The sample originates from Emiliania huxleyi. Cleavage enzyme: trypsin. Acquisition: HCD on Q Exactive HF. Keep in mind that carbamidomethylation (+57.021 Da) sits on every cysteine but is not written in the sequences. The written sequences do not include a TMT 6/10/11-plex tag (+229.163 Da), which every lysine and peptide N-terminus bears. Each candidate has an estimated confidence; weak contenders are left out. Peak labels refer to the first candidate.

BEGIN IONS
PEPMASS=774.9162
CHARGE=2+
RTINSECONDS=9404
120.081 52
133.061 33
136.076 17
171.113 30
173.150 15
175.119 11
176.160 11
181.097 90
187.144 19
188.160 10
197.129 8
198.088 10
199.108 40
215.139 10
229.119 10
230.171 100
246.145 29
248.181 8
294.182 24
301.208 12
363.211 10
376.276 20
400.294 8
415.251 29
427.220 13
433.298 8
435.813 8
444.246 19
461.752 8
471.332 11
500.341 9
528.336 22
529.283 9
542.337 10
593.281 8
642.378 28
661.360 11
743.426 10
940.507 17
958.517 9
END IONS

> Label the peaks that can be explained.
133.06 (y1 +N), 246.15 (y2 +I), 444.25 (y4 +PT), 301.21 (b1 +A), 415.25 (b2 +N), 528.34 (b3 +L), 642.38 (b4 +N), 743.43 (b5 +T), 958.52 (b7 +QS), 229.12 (y2-NH3), 427.22 (y4-NH3), 940.51 (b7-H2O), 500.34 (a3), 120.08 (F immonium), 230.17 (tag ion)

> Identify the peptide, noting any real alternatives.
ANLNTQSFPTIN
Reliability: 0.99

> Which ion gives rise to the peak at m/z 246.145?
At m/z 246.145 the ion is y2, which denotes the last 2 residues (IN), charge 1+.

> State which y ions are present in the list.
y1, y2 and y4.

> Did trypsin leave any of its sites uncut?
Count: 0.